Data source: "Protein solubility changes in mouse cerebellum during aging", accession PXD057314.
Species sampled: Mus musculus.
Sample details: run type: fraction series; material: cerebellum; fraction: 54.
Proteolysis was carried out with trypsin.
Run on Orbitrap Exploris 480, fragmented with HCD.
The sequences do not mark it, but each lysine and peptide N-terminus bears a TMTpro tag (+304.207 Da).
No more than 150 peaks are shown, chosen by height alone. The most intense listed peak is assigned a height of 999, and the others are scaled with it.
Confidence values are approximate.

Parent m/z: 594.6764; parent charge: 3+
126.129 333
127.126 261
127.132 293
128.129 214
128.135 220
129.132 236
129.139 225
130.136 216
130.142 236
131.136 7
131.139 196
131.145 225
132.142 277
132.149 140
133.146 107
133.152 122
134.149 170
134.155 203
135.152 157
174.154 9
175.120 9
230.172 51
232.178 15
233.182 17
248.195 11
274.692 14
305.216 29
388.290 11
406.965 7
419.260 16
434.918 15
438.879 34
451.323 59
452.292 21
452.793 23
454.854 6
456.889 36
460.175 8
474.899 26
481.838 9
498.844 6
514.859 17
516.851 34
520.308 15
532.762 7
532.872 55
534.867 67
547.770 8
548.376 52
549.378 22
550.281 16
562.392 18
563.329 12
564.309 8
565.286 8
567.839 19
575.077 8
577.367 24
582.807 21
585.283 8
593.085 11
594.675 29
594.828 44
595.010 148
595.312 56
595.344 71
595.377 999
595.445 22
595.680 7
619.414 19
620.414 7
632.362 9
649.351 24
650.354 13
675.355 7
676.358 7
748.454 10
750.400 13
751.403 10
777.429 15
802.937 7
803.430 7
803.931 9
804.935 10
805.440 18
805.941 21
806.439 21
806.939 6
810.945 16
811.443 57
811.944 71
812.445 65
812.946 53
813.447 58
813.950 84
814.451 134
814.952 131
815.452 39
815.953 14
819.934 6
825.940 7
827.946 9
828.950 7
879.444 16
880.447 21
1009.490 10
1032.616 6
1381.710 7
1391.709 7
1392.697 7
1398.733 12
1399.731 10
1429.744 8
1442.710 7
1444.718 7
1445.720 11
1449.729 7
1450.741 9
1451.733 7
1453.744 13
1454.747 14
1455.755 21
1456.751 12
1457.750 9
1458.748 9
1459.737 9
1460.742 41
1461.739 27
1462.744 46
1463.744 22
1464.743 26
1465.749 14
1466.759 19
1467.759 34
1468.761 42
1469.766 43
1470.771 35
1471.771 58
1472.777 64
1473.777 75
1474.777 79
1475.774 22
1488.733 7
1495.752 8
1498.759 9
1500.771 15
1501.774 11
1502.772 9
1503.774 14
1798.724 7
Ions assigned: 451.323 [y1 +K] | 548.376 [y2 +P] | 274.692 [y2(2+)] | 619.414 [y3 +A] | 452.292 [y5(2+) +QR] | 1032.616 [y6 +E] | 419.260 [b1 +N] | 520.308 [b2 +T] | 649.351 [b3 +E] | 750.400 [b4 +T] | 879.444 [b5 +E] | 594.675 [parent(3+)] | 305.216 [tag ion] | 126.129 [reporter ion] | 127.126 [reporter ion] | 127.132 [reporter ion] | 128.129 [reporter ion] | 128.135 [reporter ion] | 129.132 [reporter ion] | 129.139 [reporter ion] | 130.136 [reporter ion] | 130.142 [reporter ion] | 131.136 [reporter ion] | 131.139 [reporter ion] | 131.145 [reporter ion] | 132.142 [reporter ion] | 132.149 [reporter ion] | 133.146 [reporter ion] | 133.152 [reporter ion] | 134.149 [reporter ion] | 134.155 [reporter ion] | 135.152 [reporter ion] | 452.793 [y5(2+)+i] | 549.378 [y2+i] | 620.414 [y3+i] | 650.354 [b3+i] | 751.403 [b4+i]
Best candidate: NTETEQRAPK, probability 90%
Modified residues: only the fixed ones | Chemical formula: C63[13C]14H130N18[15N]4O25 | Theoretical neutral mass: 1780.9929 Da | Cleavages seen: 8 of 9 | Protein match: Unconventional myosin-VI (Myo6, Q64331) | Protein positions: 1100-1109 | Organism: Mus musculus | Observed mass: 1781.007 Da